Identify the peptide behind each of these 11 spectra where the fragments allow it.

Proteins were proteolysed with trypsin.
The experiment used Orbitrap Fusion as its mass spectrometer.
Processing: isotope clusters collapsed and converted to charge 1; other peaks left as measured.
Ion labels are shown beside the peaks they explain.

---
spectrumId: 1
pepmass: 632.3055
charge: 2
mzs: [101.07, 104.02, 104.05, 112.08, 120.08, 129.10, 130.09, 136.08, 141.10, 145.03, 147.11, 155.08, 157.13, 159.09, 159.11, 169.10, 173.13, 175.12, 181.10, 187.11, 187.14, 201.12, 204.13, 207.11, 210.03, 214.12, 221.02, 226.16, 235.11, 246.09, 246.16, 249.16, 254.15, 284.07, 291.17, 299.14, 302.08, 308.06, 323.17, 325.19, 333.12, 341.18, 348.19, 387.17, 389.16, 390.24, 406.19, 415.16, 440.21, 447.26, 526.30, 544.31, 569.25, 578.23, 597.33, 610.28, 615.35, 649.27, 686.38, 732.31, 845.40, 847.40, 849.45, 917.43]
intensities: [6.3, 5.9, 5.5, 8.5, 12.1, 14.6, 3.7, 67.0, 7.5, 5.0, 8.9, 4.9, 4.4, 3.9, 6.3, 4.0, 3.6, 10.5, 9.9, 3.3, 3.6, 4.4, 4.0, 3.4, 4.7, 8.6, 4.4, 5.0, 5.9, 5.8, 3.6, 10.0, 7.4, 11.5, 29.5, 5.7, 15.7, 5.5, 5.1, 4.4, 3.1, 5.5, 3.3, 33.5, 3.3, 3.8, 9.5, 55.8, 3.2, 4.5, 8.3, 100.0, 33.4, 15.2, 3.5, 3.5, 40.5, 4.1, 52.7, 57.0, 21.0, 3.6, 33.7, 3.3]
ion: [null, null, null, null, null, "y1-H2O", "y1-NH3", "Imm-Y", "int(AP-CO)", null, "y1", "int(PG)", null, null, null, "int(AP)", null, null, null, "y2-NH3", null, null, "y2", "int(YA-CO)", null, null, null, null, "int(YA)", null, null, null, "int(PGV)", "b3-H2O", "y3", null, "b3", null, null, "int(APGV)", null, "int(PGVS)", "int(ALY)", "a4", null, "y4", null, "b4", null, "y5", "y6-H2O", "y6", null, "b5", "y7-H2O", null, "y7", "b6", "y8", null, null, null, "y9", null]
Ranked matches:
1) C[+39.9949]SALYAAPGVSGK, favoured

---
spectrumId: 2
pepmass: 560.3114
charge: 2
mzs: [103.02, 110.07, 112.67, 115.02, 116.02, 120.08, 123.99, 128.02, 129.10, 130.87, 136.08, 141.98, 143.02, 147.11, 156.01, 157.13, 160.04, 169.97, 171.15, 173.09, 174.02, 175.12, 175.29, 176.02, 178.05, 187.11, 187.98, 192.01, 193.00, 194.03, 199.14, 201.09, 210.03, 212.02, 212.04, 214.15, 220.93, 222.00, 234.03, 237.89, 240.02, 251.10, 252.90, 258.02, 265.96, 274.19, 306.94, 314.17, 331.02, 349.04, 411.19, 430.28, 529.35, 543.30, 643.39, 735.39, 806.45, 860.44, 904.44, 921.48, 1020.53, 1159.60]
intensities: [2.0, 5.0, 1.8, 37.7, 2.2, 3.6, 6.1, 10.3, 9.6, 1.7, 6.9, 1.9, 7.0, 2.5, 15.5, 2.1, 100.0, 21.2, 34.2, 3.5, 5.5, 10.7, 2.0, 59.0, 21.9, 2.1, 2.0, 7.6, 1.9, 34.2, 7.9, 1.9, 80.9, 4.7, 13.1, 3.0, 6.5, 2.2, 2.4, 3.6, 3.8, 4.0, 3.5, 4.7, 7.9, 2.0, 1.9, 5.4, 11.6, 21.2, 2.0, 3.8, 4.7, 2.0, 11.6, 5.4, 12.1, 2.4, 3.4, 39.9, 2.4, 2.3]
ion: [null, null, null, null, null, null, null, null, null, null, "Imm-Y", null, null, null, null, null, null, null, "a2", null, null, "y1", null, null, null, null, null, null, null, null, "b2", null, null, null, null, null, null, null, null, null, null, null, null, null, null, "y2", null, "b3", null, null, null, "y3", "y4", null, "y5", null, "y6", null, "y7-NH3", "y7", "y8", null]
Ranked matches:
1) VVDYNVK[+27.9949]VR, probable
Modifications: formylation on K7 | Precursor mass error: -0.1 ppm | Share of listed intensity explained: 21% | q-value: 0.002

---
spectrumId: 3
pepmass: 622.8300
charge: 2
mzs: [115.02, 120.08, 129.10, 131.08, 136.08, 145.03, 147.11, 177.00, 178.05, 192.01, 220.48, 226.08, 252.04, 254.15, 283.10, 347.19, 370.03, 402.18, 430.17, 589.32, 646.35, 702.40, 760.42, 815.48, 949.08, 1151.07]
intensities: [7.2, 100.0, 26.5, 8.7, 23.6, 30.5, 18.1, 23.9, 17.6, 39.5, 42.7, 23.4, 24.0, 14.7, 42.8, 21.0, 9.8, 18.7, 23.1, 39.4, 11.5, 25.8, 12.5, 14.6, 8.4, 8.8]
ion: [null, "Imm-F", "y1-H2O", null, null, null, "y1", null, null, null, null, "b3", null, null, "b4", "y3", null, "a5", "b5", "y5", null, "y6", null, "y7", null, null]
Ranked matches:
1) AN[-17.0265]GGFLILEAEK, favoured

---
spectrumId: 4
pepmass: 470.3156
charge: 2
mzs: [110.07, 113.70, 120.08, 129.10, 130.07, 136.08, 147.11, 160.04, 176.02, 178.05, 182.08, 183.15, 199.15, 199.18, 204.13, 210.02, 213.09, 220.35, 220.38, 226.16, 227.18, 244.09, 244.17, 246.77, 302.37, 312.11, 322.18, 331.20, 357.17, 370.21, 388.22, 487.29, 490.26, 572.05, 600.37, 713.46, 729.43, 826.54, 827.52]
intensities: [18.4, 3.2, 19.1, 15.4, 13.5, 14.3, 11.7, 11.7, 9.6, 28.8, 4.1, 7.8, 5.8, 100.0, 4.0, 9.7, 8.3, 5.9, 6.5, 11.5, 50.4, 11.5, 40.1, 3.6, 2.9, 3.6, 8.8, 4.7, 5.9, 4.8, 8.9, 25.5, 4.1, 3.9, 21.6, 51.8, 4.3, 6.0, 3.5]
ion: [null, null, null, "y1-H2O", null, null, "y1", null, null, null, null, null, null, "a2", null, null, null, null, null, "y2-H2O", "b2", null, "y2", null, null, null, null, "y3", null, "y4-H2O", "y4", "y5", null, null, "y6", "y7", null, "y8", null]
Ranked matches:
1) ILLIVGSPK, favoured
2) ILLVIGSPK, outside chance
More than one sequence is compatible with the scan.

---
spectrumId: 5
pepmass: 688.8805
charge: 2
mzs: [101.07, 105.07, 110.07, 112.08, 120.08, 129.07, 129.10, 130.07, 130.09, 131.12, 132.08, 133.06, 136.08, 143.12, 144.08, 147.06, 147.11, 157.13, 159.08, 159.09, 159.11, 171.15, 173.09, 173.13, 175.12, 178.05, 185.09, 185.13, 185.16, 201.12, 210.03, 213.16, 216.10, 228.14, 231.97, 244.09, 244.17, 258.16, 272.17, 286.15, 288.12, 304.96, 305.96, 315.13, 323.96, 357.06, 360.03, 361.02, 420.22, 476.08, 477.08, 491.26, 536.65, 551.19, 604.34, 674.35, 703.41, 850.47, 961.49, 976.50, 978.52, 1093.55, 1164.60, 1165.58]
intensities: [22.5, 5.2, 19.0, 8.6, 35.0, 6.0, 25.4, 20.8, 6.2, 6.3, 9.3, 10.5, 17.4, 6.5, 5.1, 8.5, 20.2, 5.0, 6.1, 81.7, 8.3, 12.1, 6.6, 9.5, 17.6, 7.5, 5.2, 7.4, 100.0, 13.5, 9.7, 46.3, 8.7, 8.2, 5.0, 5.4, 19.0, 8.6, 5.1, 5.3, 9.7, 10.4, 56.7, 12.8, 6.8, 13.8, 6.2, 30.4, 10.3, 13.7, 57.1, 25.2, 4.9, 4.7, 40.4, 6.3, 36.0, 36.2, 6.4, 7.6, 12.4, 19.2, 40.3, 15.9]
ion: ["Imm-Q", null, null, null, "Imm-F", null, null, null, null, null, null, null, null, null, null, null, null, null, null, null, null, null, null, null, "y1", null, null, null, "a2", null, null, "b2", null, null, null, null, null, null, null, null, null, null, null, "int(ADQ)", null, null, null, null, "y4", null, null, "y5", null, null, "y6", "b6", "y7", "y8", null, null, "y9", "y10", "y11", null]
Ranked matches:
1) LVADQFVIATGSR, secure
Modifications: none | Precursor mass error: +0.4 ppm | Share of listed intensity explained: 41% | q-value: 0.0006

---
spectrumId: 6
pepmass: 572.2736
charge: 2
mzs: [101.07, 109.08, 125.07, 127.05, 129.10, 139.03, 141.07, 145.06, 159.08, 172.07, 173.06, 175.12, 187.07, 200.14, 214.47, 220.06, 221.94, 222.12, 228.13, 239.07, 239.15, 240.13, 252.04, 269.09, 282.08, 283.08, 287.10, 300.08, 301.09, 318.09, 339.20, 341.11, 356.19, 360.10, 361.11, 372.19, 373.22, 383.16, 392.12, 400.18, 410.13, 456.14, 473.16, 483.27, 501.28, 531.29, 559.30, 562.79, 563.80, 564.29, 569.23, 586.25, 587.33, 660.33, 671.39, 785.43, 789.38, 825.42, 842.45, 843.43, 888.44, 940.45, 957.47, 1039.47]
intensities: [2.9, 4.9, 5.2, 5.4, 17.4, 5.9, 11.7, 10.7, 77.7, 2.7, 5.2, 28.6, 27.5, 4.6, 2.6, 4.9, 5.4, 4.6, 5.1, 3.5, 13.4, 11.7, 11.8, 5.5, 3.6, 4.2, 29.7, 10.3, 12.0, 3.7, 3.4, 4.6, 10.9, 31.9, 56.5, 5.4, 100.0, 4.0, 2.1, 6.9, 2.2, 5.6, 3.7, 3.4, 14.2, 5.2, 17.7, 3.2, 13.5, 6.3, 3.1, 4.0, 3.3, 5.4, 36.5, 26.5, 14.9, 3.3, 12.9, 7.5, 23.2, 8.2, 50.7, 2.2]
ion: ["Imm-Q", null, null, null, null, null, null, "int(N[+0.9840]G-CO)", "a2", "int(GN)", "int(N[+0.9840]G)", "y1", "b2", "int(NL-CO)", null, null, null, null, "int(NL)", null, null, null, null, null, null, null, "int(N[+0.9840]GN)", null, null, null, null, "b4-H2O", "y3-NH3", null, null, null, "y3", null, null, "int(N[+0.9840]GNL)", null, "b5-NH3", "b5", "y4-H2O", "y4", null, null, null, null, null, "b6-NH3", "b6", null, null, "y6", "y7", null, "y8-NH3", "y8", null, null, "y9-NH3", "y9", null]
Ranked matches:
1) DAN[+0.9840]GNLGQPTR, secure
Modifications: deamidation on N3 | Precursor mass error: +0.9 ppm | Share of listed intensity explained: 58% | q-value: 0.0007

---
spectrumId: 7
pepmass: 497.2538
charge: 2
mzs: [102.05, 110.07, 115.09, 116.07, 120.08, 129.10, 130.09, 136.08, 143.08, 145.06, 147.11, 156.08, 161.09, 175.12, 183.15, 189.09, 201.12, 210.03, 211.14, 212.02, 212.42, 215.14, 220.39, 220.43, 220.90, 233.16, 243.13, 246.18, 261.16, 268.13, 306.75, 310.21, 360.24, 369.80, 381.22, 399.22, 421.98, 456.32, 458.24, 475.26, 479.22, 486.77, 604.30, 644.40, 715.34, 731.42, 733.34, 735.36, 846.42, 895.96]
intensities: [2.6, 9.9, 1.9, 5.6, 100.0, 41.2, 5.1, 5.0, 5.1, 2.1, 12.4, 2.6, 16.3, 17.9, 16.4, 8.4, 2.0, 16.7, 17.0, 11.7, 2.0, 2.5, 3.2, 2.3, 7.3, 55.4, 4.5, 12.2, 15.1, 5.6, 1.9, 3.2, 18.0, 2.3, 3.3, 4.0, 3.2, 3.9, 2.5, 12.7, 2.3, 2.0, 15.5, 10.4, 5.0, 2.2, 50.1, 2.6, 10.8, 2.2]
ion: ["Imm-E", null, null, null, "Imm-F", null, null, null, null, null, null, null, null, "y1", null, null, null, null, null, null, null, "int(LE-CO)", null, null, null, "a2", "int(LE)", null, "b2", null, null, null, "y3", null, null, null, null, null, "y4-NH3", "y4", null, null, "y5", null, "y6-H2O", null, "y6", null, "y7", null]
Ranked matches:
1) FLEEN[+0.9840]GKR, secure
Modifications: deamidation on N5 | Precursor mass error: +0.3 ppm | Share of listed intensity explained: 55% | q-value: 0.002

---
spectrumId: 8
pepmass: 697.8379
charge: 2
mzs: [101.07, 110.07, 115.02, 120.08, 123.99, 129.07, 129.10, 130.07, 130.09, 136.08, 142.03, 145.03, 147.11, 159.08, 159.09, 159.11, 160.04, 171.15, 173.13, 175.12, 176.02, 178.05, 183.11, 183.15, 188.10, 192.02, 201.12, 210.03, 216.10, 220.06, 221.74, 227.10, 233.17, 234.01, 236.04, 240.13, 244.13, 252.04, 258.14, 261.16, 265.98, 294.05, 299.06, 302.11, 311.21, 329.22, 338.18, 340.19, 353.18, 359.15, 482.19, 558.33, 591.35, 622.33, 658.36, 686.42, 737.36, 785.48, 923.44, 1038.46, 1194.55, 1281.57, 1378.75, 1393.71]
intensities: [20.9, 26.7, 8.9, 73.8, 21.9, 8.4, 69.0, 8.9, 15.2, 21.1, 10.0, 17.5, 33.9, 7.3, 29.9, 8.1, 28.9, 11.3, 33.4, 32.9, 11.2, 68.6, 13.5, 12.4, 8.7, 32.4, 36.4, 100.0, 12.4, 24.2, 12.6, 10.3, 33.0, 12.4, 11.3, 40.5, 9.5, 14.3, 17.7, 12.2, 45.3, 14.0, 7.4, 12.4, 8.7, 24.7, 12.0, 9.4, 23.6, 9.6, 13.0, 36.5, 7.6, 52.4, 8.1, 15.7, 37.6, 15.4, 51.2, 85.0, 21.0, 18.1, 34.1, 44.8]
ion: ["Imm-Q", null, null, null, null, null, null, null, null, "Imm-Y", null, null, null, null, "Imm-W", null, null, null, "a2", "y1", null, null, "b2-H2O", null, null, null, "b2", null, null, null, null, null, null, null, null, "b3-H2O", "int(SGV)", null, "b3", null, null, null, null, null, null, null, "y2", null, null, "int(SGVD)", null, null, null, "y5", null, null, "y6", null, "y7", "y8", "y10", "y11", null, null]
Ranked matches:
1) LSGVDWN[+0.9840]GQVYR, secure
Modifications: deamidation on N7 | Precursor mass error: -1.0 ppm | Share of listed intensity explained: 34% | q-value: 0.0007

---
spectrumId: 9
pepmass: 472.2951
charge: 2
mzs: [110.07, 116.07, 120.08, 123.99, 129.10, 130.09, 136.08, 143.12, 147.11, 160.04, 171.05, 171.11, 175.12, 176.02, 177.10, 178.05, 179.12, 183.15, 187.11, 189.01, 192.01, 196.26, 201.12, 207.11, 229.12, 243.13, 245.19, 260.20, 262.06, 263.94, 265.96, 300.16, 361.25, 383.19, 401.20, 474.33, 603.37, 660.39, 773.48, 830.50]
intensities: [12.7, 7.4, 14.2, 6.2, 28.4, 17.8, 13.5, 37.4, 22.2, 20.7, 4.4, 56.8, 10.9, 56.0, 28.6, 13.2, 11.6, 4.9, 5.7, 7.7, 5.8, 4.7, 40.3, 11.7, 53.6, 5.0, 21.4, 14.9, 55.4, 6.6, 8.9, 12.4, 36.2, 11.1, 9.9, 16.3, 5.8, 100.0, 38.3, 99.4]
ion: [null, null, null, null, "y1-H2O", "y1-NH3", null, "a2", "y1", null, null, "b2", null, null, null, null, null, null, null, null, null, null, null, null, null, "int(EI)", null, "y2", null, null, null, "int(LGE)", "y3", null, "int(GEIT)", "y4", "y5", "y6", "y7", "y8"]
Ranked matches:
1) LGLGEITLK, secure
Modifications: none | Precursor mass error: +0.7 ppm | Share of listed intensity explained: 53% | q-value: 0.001

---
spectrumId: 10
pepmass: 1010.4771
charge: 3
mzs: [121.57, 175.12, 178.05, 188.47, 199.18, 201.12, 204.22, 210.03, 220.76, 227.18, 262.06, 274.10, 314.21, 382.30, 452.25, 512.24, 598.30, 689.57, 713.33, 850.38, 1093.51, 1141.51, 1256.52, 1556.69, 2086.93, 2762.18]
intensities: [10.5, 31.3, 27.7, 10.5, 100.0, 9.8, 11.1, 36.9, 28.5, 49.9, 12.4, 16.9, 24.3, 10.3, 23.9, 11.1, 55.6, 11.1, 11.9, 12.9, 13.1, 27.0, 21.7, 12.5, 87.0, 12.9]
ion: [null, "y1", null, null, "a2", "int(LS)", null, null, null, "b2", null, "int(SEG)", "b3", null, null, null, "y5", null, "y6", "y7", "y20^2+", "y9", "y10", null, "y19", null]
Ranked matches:
1) LLSEGGGGTAVGANAAFGEIDYQHDGQTHR as its M+1 isotope, probable
Modifications: none | Share of listed intensity explained: 68% | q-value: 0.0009

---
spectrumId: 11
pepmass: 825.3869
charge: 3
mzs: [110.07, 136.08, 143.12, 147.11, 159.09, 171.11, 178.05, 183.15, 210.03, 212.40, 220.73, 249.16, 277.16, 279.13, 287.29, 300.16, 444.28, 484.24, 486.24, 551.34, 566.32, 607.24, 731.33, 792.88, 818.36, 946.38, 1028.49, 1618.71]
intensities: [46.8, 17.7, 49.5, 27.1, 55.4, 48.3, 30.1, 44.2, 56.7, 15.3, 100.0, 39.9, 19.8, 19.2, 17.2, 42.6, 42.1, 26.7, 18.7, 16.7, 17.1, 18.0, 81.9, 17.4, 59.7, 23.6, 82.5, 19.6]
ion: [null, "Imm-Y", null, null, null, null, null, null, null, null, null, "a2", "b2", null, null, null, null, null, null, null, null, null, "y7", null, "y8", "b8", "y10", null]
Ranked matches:
1) YLGYYDGNPATLDPLSPEDSAGR as its M+3 isotope, uncertain